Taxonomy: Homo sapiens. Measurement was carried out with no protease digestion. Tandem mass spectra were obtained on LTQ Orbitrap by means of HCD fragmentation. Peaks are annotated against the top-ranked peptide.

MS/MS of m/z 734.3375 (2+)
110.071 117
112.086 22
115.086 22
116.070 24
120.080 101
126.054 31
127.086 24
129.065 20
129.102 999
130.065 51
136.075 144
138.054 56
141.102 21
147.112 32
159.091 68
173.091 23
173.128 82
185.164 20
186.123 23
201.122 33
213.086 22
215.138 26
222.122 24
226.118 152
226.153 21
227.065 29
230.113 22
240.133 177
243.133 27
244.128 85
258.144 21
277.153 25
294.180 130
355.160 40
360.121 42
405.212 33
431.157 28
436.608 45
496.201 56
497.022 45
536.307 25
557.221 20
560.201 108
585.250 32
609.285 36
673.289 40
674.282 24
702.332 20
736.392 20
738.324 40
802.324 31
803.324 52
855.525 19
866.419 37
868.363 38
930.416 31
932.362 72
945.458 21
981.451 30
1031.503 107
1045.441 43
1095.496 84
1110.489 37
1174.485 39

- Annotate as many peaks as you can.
  - y2, 294.180
- y4, 536.307
- y6, 736.392
- y9, 1095.496
- b5, 585.250
- b7, 803.324
- b8, 932.362
- b9, 1045.441
- b10, 1174.485
- y2-NH3, 277.153
- y3-H2O, 405.212
- y9-CH4SO, 1031.503
- b2-H2O, 227.065
- b3-H2O, 355.160
- b8-CH4SO, 868.363
- b9-CH4SO, 981.451
- b10-CH4SO, 1110.489
- parent-CH4SO++, 702.332
- Imm-F, 120.080

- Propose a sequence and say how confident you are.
  (ac)-SDKPDM(ox)AEIEKF
Estimated confidence: 98%

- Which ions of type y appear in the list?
  y2, y4, y6 and y9.

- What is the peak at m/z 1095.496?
  Peak at m/z 1095.496, assigned y9: the last 9 residues (PDMAEIEKF), charge 1+.